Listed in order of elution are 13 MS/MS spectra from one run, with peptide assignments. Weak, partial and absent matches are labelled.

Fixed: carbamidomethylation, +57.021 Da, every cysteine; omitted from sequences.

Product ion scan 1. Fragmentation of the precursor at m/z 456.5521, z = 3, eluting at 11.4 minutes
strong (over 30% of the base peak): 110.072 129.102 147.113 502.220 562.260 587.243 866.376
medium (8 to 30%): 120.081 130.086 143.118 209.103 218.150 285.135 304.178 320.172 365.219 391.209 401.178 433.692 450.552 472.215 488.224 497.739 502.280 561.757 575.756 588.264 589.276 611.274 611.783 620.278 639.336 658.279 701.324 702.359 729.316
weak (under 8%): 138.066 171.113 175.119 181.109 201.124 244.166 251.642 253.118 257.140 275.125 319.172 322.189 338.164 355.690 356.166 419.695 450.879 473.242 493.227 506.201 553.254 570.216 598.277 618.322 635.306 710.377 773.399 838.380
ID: unassigned

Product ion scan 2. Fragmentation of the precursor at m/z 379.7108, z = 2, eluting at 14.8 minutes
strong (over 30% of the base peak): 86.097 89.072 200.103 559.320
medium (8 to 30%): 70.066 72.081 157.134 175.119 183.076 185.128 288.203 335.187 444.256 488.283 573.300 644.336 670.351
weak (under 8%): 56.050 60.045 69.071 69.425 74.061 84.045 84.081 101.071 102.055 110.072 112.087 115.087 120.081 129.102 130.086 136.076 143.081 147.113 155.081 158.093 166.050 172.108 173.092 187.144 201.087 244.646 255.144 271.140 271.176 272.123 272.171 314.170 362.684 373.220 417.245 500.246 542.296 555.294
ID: AIEATPR at M+1 85%
Chemical formula: C32H56N10O11; Share of listed intensity explained: 46%
Interpreted peaks: 70.07 imm(P) | 74.06 imm(T) | 84.05 imm(E-18) | 86.10 imm(L/I) | 102.06 imm(E) | 112.09 imm(R-17) | 155.08 AT-18 internal | 157.13 a2 | 158.09 y1-17 | 173.09 AT internal | 175.12 y1 | 183.08 EA-18 internal | 185.13 b2 | 201.09 EA internal | 255.14 y2-17 | 272.17 y2 | 314.17 b3 | 373.22 y3 | 444.26 y4 | 555.29 y5-18 | 573.30 y5

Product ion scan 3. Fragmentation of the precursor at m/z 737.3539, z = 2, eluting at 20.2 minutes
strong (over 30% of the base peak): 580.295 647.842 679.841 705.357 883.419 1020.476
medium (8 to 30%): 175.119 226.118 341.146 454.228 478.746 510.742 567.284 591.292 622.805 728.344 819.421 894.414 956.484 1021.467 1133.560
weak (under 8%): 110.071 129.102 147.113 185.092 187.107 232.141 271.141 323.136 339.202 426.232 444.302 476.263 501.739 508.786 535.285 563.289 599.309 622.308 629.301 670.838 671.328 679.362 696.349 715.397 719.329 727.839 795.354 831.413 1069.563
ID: DPQIHGM[Oxidation]VPGGHGR 99%
Chemical formula: C61H96N22O19S; Precursor error: -0.7 ppm; Share of listed intensity explained: 89%
Interpreted peaks: 110.07 imm(H) | 175.12 y1 | 185.09 a2 | 226.12 PQ internal | 232.14 y2 | 323.14 b3-18 | 339.20 PQI internal | 341.15 b3 | 426.23 a4 | 454.23 b4 | 476.26 PQIH internal | 478.75 y10-64^2 | 510.74 y10^2 | 535.29 y11-64^2 | 563.29 a5 | 567.28 y11^2 | 580.30 y6 | 591.29 b5 | 622.81 y12-17^2 | 647.84 y13-64^2 | 671.33 y13-17^2 | 679.36 y7 | 679.84 y13^2 | 705.36 prec-64^2 | 728.34 prec-18^2 | 795.35 b7 | 819.42 y9-64 | 883.42 y9 | 894.41 b8 | 956.48 y10-64 | 1020.48 y10 | 1069.56 y11-64 | 1133.56 y11

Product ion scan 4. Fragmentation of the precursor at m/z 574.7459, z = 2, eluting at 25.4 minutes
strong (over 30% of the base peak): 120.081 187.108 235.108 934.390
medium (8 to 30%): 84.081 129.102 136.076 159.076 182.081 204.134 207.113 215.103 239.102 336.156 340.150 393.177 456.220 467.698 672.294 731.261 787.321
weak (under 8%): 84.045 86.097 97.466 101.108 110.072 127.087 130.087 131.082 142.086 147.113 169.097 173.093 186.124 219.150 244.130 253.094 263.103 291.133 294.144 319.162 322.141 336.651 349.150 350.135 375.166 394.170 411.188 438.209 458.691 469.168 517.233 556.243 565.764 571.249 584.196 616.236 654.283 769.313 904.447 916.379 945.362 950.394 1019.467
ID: none found

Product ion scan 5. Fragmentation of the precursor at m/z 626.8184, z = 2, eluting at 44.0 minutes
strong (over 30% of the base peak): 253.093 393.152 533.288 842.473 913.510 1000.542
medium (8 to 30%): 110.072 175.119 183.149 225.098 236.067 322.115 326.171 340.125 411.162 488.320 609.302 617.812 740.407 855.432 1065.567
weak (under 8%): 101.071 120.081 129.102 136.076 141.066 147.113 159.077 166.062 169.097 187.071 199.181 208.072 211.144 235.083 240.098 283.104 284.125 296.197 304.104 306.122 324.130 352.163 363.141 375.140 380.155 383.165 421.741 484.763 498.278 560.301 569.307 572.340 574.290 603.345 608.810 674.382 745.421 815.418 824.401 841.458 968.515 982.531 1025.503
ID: GEPLDLESHVR at M+1 99%
Chemical formula: C53H86N16O19; Share of listed intensity explained: 20%
Interpreted peaks: 110.07 imm(H) | 159.08 a2 | 175.12 y1 | 187.07 b2 | 284.13 b3 | 326.17 PLD internal | 484.76 y8^2 | 498.28 y4 | 533.29 y9^2 | 617.81 prec-17^2 | 740.41 y6 | 855.43 y7 | 968.52 y8 | 1065.57 y9

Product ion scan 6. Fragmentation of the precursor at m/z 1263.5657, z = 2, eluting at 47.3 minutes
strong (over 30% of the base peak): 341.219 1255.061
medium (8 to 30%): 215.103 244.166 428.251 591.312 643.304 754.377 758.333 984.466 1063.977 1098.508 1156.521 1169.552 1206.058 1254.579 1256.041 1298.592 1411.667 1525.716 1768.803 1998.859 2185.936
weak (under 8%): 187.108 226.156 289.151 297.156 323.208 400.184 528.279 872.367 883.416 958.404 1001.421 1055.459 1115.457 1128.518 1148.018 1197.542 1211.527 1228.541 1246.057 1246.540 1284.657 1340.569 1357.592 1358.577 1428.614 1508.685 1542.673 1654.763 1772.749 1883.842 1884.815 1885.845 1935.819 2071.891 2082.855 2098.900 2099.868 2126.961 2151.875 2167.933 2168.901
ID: not identified

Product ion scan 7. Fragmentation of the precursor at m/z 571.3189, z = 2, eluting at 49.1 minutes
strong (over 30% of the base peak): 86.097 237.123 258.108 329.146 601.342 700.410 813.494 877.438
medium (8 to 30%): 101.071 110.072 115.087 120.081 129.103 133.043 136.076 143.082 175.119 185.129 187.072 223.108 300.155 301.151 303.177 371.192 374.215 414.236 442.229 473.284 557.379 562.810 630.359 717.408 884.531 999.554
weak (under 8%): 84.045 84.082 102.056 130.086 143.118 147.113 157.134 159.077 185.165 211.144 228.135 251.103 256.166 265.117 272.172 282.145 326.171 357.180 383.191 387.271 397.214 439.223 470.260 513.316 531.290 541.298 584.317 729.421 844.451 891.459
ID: unknown

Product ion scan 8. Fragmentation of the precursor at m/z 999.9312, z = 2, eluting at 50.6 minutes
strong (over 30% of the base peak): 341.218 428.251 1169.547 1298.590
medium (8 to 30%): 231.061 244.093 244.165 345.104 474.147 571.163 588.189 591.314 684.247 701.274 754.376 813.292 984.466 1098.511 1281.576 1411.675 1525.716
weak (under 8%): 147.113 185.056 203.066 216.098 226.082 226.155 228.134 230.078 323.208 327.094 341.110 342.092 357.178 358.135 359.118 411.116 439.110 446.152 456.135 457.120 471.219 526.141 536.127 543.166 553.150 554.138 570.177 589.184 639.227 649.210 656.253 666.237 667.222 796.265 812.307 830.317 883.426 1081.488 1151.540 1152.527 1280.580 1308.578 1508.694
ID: unidentified

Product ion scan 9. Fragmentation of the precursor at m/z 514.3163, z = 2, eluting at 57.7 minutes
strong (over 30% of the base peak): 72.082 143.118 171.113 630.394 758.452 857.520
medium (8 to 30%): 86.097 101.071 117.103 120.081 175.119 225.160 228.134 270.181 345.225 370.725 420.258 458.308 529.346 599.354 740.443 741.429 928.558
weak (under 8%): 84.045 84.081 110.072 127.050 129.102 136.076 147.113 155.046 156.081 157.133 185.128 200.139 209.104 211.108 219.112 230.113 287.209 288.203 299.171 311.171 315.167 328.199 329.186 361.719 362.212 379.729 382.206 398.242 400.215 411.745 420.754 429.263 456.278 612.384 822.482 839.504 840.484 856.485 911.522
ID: VAVQTALGLR 99%
Chemical formula: C45H82N14O13; Precursor error: -0.5 ppm; Share of listed intensity explained: 86%
Interpreted peaks: 72.08 imm(V) | 84.05 imm(Q-17) | 86.10 imm(L/I) | 101.07 imm(Q) | 143.12 a2 | 157.13 AL-28 internal | 171.11 b2 | 175.12 y1 | 185.13 AL internal | 200.14 VQ-28 internal | 228.13 VQ internal | 230.11 QT internal | 270.18 b3 | 288.20 y2 | 299.17 AVQ internal | 328.20 y3-17 | 345.23 y3 | 370.73 y7-18^2 | 379.73 y7^2 | 398.24 b4 | 420.26 y8-18^2 | 420.75 y8-17^2 | 429.26 y8^2 | 458.31 y4 | 529.35 y5 | 612.38 y6-18 | 630.39 y6 | 741.43 y7-17 | 758.45 y7 | 839.50 y8-18 | 857.52 y8 | 928.56 y9

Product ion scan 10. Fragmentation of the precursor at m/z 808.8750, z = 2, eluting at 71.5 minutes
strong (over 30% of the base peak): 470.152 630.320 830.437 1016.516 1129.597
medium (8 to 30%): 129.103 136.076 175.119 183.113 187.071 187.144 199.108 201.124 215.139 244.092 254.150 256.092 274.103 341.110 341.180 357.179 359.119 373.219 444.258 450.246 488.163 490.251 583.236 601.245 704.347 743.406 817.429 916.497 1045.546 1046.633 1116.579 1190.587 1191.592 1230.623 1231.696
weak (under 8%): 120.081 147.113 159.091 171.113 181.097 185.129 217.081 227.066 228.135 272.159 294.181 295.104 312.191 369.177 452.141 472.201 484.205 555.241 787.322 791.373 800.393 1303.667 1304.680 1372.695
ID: EDGGELWSIGEAPTR 90%
Chemical formula: C69H105N19O26; Precursor error: -7.6 ppm; Share of listed intensity explained: 61%
Interpreted peaks: 159.09 imm(W) | 171.11 IG internal | 175.12 y1 | 181.10 PT-18 internal | 183.11 SI-18 internal | 187.07 GE internal | 199.11 PT internal | 201.12 SI internal | 217.08 a2 | 227.07 b2-18 | 244.09 GGE internal | 274.10 a3 | 341.11 b4-18 | 357.18 GGEL internal | 359.12 b4 | 373.22 y3 | 444.26 y4 | 470.15 b5-18 | 488.16 b5 | 583.24 b6-18 | 601.25 b6 | 630.32 y6 | 743.41 y7 | 787.32 b7 | 830.44 y8 | 1016.52 y9 | 1129.60 y10 | 1372.70 y13

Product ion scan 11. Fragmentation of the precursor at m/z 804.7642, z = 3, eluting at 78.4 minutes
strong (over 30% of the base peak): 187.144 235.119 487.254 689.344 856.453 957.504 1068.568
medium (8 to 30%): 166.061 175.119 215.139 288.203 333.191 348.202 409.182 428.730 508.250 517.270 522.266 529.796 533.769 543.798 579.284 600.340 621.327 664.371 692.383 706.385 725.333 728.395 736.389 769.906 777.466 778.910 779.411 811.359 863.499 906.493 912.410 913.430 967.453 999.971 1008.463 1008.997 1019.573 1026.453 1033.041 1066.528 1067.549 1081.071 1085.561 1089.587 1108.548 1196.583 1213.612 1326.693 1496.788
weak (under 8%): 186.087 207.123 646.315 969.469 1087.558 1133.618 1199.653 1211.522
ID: PHIFNLGHGILQQTPIENVER 99%
Chemical formula: C108H170N32O31; Precursor error: -0.1 ppm; Share of listed intensity explained: 54%
Interpreted peaks: 175.12 y1 | 207.12 a2 | 235.12 b2 | 348.20 b3 | 428.73 y7^2 | 487.25 b9^2 | 517.27 y4 | 543.80 b10^2 | 600.34 b11^2 | 646.32 y5 | 664.37 b12^2 | 728.40 b13^2 | 769.91 b14-18^2 | 778.91 b14^2 | 779.41 b7 | 856.45 y7 | 957.50 y8 | 1033.04 y18^2 | 1067.55 y9-18 | 1068.57 b10-18 | 1081.07 y19-17^2 | 1085.56 y9 | 1089.59 y19^2 | 1196.58 y10-17 | 1199.65 b11 | 1213.61 y10 | 1326.69 y11 | 1496.79 y13

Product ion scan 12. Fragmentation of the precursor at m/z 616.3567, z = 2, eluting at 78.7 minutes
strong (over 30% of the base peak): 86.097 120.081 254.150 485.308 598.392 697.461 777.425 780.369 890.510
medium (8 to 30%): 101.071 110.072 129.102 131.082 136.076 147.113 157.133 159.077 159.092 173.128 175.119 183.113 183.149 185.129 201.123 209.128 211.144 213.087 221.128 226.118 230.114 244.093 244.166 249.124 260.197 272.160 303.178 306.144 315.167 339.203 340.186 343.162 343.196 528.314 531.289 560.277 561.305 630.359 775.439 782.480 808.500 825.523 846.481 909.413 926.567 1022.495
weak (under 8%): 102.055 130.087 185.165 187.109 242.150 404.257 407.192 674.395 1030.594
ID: SAFTQVLPQLK 99%
Chemical formula: C57H94N14O16; Precursor error: +1.3 ppm; Share of listed intensity explained: 41%
Interpreted peaks: 86.10 imm(L/I) | 101.07 imm(Q) | 120.08 imm(F) | 129.10 y1-18 | 130.09 y1-17 | 131.08 a2 | 147.11 y1 | 159.08 b2 | 260.20 y2 | 306.14 b3 | 339.20 LPQ internal | 407.19 b4 | 485.31 y4 | 528.31 y9-18^2 | 598.39 y5 | 697.46 y6 | 808.50 y7-17 | 825.52 y7 | 926.57 y8

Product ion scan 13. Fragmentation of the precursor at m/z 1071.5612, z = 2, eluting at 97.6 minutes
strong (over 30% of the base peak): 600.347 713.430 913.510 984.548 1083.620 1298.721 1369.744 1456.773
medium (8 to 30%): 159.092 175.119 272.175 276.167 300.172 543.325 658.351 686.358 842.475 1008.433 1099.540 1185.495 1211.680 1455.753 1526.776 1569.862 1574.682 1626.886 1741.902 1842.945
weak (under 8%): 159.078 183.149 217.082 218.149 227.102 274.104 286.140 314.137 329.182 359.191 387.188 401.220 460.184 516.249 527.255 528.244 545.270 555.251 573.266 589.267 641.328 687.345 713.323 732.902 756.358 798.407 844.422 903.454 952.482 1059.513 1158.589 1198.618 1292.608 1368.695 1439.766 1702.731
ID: unknown

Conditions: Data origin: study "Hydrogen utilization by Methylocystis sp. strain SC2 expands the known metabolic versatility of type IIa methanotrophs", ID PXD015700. Sample origin: Methylocystis hydrogenophila. Recorded for this sample: strain: SC2; material: cells. The protease used was trypsin. Instrument used: Q Exactive.